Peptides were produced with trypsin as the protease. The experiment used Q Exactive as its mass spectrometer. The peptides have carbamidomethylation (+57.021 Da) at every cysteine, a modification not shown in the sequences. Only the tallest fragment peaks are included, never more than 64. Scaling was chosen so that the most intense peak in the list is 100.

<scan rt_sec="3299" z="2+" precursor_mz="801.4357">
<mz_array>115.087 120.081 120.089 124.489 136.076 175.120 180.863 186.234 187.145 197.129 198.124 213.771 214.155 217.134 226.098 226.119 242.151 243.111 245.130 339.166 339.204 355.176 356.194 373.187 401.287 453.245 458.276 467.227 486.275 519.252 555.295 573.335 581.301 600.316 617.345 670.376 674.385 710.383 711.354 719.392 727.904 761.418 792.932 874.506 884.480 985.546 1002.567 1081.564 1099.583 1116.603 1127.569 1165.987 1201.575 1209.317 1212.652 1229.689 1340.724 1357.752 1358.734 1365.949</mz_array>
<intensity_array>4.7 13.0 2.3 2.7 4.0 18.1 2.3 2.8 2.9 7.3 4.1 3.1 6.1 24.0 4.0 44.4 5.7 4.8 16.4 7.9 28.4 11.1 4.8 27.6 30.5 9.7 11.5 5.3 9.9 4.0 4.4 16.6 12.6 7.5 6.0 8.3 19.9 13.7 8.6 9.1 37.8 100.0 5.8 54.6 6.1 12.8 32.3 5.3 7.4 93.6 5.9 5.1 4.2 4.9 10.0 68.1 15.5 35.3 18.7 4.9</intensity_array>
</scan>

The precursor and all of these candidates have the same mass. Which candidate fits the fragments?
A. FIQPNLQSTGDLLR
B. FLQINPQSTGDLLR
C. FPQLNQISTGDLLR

C fits best.

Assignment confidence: confident
Labelled peaks:
m/z 120.081: imm(F)
m/z 175.120: y1
m/z 198.124: internal PQ-CO
m/z 214.155: internal QL-CO
m/z 217.134: a2
m/z 226.119: internal PQ
m/z 242.151: internal QL
m/z 243.111: internal NQ
m/z 245.130: b2
m/z 339.204: internal PQL
m/z 355.176: b3-H2O
m/z 356.194: internal QLN
m/z 373.187: b3
m/z 401.287: y3
m/z 453.245: internal PQLN
m/z 458.276: a4
m/z 486.275: b4
m/z 573.335: y5
m/z 600.316: b5
m/z 670.376: y12-H2O++
m/z 674.385: y6
m/z 711.354: b6-NH3
m/z 719.392: y13-NH3++
m/z 727.904: y13++
m/z 761.418: y7
m/z 792.932: precursor-NH3++
m/z 874.506: y8
m/z 985.546: y9-NH3
m/z 1002.567: y9
m/z 1099.583: y10-NH3
m/z 1116.603: y10
m/z 1201.575: b11
m/z 1212.652: y11-NH3
m/z 1229.689: y11
m/z 1340.724: y12-NH3
m/z 1357.752: y12